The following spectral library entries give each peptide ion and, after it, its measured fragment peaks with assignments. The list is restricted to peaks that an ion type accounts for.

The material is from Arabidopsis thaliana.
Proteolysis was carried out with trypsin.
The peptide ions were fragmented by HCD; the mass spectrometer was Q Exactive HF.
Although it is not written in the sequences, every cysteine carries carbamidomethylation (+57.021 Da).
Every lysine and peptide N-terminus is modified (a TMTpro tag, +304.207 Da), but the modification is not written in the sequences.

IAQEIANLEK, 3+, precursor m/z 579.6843
101.07,73 imm Q
102.06,246 imm E
186.09,69 int AN
200.10,36 int AQ
215.14,43 int EI-CO
243.13,24 int EI
258.11,35 int QE
299.17,37 int IAN
305.21,215 whole tag
329.15,32 int AQE
390.30,87 a1
418.30,426 b1
451.32,652 y1
489.34,377 b2
562.35,429 y2-H2O
589.40,42 a3
617.39,434 b3
693.45,101 y3
718.44,111 a4
746.44,1000 b4
790.46,31 y4-NH3
807.49,60 y4
859.52,84 b5
861.50,42 y5-NH3
878.53,41 y5
930.56,65 b6
Assignment confidence: very high

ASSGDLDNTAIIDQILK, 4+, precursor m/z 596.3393
101.07,104 imm Q
157.13,44 int AI-CO
185.13,49 int AI
198.09,67 int NT-H2O
199.18,74 int II-CO
201.12,82 int DL-CO
216.10,189 int NT
227.18,43 int II
229.12,129 int DL
230.08,55 int DN
244.09,93 int DQ
287.13,50 int NTA
305.21,131 whole tag
357.18,86 int IDQ
376.25,235 b1
451.32,1000 y1
463.28,127 b2
550.32,93 b3
564.40,712 y2
607.34,113 b4
677.49,99 y3
722.36,715 b5
835.45,161 b6
950.47,235 b7
Assignment confidence: very high

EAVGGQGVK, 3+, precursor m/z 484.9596
101.07,140 imm Q
102.06,49 imm E
115.05,194 int GG
158.09,52 int GQ-CO
186.09,122 int GQ
243.11,66 int GGQ
305.21,212 whole tag
406.26,62 a1
434.26,326 b1
451.32,1000 y1
477.30,77 a2
487.28,55 b2-H2O
505.29,799 b2
550.39,116 y2
576.37,77 a3
604.36,393 b3
607.41,228 y3
661.38,193 b4
690.41,38 a5
718.40,115 b5
846.47,37 b6
903.49,50 b7
Assignment confidence: very high

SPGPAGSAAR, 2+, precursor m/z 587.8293
112.09,104 imm R-NH3
158.09,153 y1-NH3
175.12,696 y1
229.13,112 y2-NH3
300.17,54 y3-NH3
305.21,232 whole tag
323.17,79 int PGPA
364.25,192 a1
380.19,67 int PGPAG
386.22,109 y4-H2O
392.25,783 b1
461.25,55 y5
467.22,52 int PGPAGS
546.32,242 b3
578.82,102 precursor-H2O²⁺
612.31,58 y7-NH3
629.34,125 y7
686.36,86 y8
714.41,85 b5
766.38,283 y9-NH3
771.44,48 b6
783.41,1000 y9
858.47,59 b7
929.50,66 b8
Assignment confidence: very high

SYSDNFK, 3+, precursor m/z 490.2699
120.08,959 imm F
136.08,538 imm Y
175.07,23 int SD-CO
185.06,37 int SD-H2O
203.07,50 int SD
230.08,37 int DN
305.21,345 whole tag
364.25,98 a1
392.25,703 b1
451.32,1000 y1
527.32,164 a2
537.30,71 b2-H2O
555.31,273 b2
598.39,147 y2
614.35,42 a3
624.33,73 b3-H2O
642.34,92 b3
695.40,65 y3-NH3
739.36,26 b4-H2O
757.37,276 b4
810.43,38 y4-NH3
843.41,30 a5
871.41,97 b5
Assignment confidence: very high